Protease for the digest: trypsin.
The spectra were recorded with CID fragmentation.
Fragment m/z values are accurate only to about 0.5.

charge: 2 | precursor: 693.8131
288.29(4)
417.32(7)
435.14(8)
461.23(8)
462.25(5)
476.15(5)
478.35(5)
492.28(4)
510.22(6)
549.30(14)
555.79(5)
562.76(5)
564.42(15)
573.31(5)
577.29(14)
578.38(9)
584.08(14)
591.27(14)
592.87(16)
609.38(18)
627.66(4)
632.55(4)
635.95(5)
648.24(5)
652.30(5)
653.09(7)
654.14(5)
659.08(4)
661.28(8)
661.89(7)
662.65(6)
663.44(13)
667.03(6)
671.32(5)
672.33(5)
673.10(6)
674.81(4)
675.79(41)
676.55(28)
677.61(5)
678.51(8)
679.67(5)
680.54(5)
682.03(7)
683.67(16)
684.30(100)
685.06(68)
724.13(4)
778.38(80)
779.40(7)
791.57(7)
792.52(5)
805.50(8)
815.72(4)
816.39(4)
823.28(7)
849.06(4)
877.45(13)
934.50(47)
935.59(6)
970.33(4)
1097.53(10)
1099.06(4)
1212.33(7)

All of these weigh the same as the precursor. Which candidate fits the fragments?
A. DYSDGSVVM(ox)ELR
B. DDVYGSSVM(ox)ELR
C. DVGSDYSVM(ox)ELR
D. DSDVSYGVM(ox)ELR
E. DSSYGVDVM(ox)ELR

The answer is E. Ion matches (b and y): 11 for A, 11 for B, 10 for C, 12 for D and 18 for E.

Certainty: 99%
Peak annotations: y2 (288.29) | y3 (417.32) | b4-H2O (435.14) | b5-H2O (492.28) | b5 (510.22) | y9^2 (549.30) | y4 (564.42) | b6-H2O (591.27) | y10^2 (592.87) | b6 (609.38) | y5 (663.44) | y6 (778.38) | y6 iso1 (779.40) | b8-H2O (805.50) | b8 (823.28) | y7 (877.45) | y8 (934.50) | y8 iso1 (935.59) | b9 (970.33) | y9 (1097.53)